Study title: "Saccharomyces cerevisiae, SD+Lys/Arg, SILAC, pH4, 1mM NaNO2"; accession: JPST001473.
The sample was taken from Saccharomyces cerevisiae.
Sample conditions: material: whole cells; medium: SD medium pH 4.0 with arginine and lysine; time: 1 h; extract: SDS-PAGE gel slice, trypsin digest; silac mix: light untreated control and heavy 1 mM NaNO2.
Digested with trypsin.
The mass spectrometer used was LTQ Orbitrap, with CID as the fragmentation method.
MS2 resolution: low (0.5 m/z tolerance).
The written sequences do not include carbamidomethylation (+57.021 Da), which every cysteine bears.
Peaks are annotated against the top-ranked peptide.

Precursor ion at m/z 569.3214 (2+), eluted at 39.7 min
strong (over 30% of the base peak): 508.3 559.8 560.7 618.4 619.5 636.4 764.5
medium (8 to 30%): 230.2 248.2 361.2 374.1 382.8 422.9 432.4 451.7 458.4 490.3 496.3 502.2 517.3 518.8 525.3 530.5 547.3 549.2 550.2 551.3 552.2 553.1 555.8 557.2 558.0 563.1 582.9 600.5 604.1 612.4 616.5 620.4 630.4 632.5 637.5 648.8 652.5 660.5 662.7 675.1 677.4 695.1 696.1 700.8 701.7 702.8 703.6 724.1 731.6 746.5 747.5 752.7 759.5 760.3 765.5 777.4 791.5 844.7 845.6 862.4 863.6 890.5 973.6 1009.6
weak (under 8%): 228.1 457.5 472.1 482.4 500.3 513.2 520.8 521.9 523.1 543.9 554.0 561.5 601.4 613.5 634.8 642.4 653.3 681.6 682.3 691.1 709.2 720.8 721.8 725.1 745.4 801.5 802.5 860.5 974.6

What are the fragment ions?
248.2	y2
361.2	y3
508.3	y4
636.4	y5
764.5	y6
382.8	y6^2
863.6	y7
432.4	y7^2
374.1	b3
630.4	b5
777.4	b6
890.5	b7
230.2	y2-18
490.3	y4-18
1009.6	y8-17
560.7	prec-18^2
637.5	y5 13C
765.5	y6 13C

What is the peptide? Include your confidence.
1. [-17.0265]-QYVKQFLTK	99%

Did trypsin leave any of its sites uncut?
Missed after K4; count 1.

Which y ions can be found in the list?
y2, y3, y4, y5, y6 and y7.